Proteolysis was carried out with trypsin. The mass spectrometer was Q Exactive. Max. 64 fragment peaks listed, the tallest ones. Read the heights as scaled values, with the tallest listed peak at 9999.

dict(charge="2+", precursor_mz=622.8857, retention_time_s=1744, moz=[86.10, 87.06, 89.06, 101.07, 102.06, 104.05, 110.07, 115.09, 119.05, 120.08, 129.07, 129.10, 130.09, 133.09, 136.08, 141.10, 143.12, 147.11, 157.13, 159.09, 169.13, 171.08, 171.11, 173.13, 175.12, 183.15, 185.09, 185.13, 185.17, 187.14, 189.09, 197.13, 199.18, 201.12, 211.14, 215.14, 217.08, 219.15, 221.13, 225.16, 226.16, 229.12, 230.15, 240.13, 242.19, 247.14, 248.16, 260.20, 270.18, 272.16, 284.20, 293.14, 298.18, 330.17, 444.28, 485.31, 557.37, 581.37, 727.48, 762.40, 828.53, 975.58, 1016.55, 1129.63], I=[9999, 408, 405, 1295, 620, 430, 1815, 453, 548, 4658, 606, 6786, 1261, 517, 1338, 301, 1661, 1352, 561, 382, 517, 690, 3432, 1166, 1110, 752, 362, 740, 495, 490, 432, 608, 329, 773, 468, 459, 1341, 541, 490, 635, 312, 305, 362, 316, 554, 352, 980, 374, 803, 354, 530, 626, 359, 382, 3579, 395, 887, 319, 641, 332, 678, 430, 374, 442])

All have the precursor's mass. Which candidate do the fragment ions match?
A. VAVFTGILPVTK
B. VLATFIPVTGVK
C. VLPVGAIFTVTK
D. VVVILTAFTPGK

VAVFTGILPVTK, labeled A.

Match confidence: 0.99
Identified fragments: 147.11 y1; 248.16 y2; 444.28 y4; 557.37 y5; 727.48 y7; 828.53 y8; 975.58 y9; 171.11 b2; 270.18 b3; 129.10 y1-H2O; 130.09 y1-NH3; 230.15 y2-H2O; 143.12 a2; 242.19 a3; 169.13 internal PV-CO; 173.13 internal VT-CO; 183.15 internal LP-CO; 197.13 internal PV; 201.12 internal VT; 211.14 internal LP; 219.15 internal VF-CO; 247.14 internal VF; 272.16 internal TGI; 284.20 internal GIL; 298.18 internal PVT; 86.10 immonium L/I; 120.08 immonium F